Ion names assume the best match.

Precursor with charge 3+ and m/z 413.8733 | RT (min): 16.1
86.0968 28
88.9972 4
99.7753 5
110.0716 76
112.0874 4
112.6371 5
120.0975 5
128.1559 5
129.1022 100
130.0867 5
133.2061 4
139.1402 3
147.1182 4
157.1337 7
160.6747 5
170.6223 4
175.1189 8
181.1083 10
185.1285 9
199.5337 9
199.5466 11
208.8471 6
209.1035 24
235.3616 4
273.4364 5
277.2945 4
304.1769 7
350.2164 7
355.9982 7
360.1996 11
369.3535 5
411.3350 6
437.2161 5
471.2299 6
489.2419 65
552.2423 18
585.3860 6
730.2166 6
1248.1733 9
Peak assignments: y1 175.12, y3 360.20, y4 489.24, b2 209.10, b4 437.22, b5 552.24, y4-H2O 471.23, b3-H2O 304.18, a2 181.11, AL-CO internal 157.13, AL internal 185.13, imm L/I 86.10, imm H 110.07, imm R-NH3 112.09
Candidate: HALDDAKENAR
Probability: 0.99
Formula: C50H82N18O19
Theoretical neutral mass: 1238.6004 Da
Intensity explained: 54%
Backbone bonds with an ion: 6 of 10
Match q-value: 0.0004
Species: Schistosoma mansoni
Precursor neutral mass: 1238.598 Da
Residues the ladder does not order: H1-A2, L3-D4, A6-K7, N9-A10

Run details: organism=Schistosoma mansoni. The sample: material: esophageal fragment; time: adult, 45 days after mouse infection. Digested with trypsin.